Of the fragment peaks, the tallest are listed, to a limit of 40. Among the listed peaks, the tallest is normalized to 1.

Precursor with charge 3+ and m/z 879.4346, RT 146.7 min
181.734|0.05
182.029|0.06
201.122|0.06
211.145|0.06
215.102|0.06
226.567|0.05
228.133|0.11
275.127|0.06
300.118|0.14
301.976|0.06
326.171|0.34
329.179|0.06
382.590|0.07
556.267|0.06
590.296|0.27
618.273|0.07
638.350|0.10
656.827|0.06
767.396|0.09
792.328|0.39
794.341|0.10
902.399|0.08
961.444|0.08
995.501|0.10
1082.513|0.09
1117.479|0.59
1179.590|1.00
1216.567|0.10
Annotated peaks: 638.350 is y6, 767.396 is y7 +E, 995.501 is y9 +DL, 1179.590 is y11 +PS, 590.296 is y11^2, 211.145 is b2 +IP, 618.273 is b5 +EDY, 792.328 is b6 +C[+71.0371], 1117.479 is b9 +PLD, 1216.567 is b10 +V, 215.102 is int DV, 228.133 is int VQ, 300.118 is int PSD, 326.171 is int PLD
Peptide call: IPEDYC[+71.0371]PLDVQIPSDLEGSAYIK
Certainty: 40%
Precursor neutral mass: 2635.282 Da

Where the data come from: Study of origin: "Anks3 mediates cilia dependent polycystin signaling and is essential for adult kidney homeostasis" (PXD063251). Organism: Mus musculus. Conditions of this sample: strain: Pkd1 flox/flox; Pax8rtTA; TetOCre; material: primary kidney cell culture; extract: anti-Anks3 immunoprecipitate, 75 kDa gel band. The sample was digested using trypsin. Instrument used: Q Exactive Plus.